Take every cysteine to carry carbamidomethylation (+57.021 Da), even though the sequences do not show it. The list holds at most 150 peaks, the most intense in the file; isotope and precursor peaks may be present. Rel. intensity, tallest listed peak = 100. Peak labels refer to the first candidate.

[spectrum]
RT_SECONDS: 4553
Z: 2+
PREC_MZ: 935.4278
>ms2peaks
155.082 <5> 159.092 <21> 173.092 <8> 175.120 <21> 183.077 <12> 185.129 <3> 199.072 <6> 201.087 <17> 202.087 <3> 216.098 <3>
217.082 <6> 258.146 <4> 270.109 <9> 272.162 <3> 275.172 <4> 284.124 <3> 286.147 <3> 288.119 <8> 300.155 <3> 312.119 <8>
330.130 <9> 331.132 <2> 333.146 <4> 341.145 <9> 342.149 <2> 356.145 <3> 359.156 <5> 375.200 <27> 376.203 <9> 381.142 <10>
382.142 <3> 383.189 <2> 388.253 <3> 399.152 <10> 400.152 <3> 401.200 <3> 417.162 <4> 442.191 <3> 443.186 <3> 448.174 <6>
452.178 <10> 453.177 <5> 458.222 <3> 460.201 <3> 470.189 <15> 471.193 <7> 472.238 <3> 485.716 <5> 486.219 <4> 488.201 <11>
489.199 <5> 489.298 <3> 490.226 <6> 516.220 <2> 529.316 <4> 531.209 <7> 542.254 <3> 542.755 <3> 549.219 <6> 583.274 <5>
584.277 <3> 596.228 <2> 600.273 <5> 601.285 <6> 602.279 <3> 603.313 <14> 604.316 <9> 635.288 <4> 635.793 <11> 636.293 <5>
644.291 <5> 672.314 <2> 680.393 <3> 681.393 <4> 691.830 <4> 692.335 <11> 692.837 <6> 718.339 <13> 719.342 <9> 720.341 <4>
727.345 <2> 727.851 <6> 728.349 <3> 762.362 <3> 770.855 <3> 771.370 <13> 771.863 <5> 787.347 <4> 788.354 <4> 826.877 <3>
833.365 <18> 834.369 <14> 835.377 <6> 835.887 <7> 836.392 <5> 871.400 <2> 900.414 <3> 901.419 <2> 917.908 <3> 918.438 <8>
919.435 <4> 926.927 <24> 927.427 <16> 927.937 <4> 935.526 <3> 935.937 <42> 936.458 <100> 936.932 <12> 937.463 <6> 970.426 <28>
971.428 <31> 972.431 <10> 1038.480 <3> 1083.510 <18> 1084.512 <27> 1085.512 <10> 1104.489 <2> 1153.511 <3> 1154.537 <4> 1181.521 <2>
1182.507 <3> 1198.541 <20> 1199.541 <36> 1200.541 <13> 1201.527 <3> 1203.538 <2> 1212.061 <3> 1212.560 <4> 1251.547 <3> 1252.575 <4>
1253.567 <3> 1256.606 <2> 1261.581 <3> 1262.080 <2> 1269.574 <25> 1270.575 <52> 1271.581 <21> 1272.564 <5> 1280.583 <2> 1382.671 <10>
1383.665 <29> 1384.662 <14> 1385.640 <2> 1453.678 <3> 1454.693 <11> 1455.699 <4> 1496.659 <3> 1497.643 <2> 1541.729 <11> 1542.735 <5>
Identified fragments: 175.120 y1 +R, 375.200 y3 +AE, 490.226 y4 +D, 603.313 y5 +L, 718.339 y6 +D, 833.365 y7 +D, 970.426 y8 +H, 485.716 y8++, 1083.510 y9 +L, 542.254 y9++, 1198.541 y10 +D, 1269.574 y11 +A, 635.288 y11++, 691.830 y12++ +L, 727.345 y13++ +A, 201.087 b2 +EA, 330.130 b3 +E, 417.162 b4 +S, 488.201 b5 +A, 601.285 b6 +L, 787.347 b8 +AD, 826.877 y15-NH3++, 183.077 b2-H2O, 312.119 b3-H2O, 399.152 b4-H2O, 470.189 b5-H2O, 583.274 b6-H2O, 173.092 a2, 460.201 a5, 185.129 int(AL), 199.072 int(ES-H2O), 217.082 int(ES), 270.109 int(AES-H2O), 272.162 int(SAL), 288.119 int(AES), 300.155 int(LAD), 359.156 int(AESA), 331.132 b3 isotope, 376.203 y3 isotope, 400.152 b4-H2O isotope, 471.193 b5-H2O isotope, 486.219 y8++ isotope, 489.199 b5 isotope, 542.755 y9++ isotope, 584.277 b6-H2O isotope, 604.316 y5 isotope, 719.342 y6 isotope, 720.341 y6 2nd isotope, 788.354 b8 isotope, 834.369 y7 isotope, 835.377 y7 2nd isotope, 971.428 y8 isotope, 972.431 y8 2nd isotope
Suggested sequence: EAESALADLHDDLDAER (99%)
Elemental formula: C76H120N22O33
Theoretical neutral mass: 1868.8388 Da
Share of listed intensity explained: 38%
Measured neutral mass: 1868.841 Da

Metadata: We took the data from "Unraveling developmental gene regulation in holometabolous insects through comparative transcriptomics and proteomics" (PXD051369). Organism: Bombyx mori. Conditions of this sample: material: whole animal; time: pupa, day 3 post-pupation; stage: pupa. Proteins were digested with trypsin. The mass spectrometer used was Orbitrap Exploris 480, with HCD as the fragmentation method.